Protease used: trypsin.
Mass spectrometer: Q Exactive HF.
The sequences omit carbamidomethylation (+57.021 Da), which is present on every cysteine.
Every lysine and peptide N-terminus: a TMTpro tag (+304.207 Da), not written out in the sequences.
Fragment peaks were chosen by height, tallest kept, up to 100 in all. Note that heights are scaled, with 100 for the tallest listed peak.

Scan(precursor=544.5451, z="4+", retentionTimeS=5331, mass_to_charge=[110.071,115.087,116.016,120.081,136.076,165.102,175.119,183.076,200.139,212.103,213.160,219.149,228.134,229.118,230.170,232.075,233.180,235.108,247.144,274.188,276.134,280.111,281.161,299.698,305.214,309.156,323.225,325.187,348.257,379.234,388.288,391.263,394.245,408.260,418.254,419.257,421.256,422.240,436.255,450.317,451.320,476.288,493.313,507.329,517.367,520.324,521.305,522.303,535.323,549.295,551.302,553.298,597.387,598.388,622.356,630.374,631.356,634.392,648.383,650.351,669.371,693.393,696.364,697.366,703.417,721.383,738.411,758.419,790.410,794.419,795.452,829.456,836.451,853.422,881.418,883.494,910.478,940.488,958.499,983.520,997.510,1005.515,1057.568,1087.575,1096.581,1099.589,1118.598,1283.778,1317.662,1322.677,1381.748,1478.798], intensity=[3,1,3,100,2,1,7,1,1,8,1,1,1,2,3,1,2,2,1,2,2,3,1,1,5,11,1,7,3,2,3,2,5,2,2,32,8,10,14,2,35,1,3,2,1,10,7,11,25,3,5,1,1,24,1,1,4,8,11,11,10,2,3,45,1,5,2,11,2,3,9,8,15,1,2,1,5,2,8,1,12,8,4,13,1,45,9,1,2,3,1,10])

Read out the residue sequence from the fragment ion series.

Precursor record: m/z 544.5451 | charge 4+ | neutral mass 2174.151 Da.

y series, read from the C-terminus, starting from water plus a proton (19.018):
y1 451.320: +432.302 = K(+304.21)
y2 598.388: +147.068 = F
y3 758.419: +160.031 = C(+57.02)
y4 829.456: +71.037 = A
y5 958.499: +129.043 = E
y6 1057.568: +99.069 = V
y(n) 1381.748: +324.180 = a gap (residues unknown)
y(n) 1478.798: +97.050 = P
From the final y ion to the full peptide (MH+): 696.36 = a gap (residues unknown)

Here is the b series, read from the N-terminus and starting from a proton (1.007):
b1 419.257: +418.250 = N with the terminal +304.21
b3 697.366: +278.109 = a gap that may be D + Y, or F + M (this step gives no order)
b4 794.419: +97.053 = P
b6 1005.515: +211.096 = a gap that may be N + P (this step gives no order)
b7 1118.598: +113.083 = L/I

Reading, N- to C-terminus: N[gap 278.109]P[gap 211.096]LVEACFK (unresolved stretches are given as masses). Any L could be I.

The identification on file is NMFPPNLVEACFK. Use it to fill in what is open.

278.109 = MF (calculated 278.109)
211.096 = PN (calculated 211.096)
Total: 2174.151 Da calculated, 2174.151 Da from the precursor.

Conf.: confident, 99%
Peak identities:
mz,ion
120.081,F immonium
200.139,NL-CO internal
212.103,PN internal
213.160,LV internal
228.134,NL internal
229.118,VE internal
232.075,AC internal
299.698,y2^2
305.214,tag ion
309.156,PPN internal
325.187,PNL internal
391.263,a1
419.257,b1
422.240,PPNL internal
451.320,y1
521.305,PPNLV internal
522.303,a2
553.298,PNLVE internal
598.388,y2
650.351,PPNLVE internal
669.371,a3
697.366,b3
758.419,y3
794.419,b4
829.456,y4
940.488,y5-H2O
958.499,y5
1005.515,b6
1057.568,y6
1118.598,b7
1381.748,y9
1478.798,y10
Another precursor seems to contribute: MVVSDFQVFVR (3+, m/z 544.30): y1 175.119, y2 274.188, y3 421.256, y4 520.324, b2 535.323, b3 634.392, y5 648.383, y6 795.452, b5 836.451, y7 910.478, b6 983.520, y8 997.510, y9 1096.581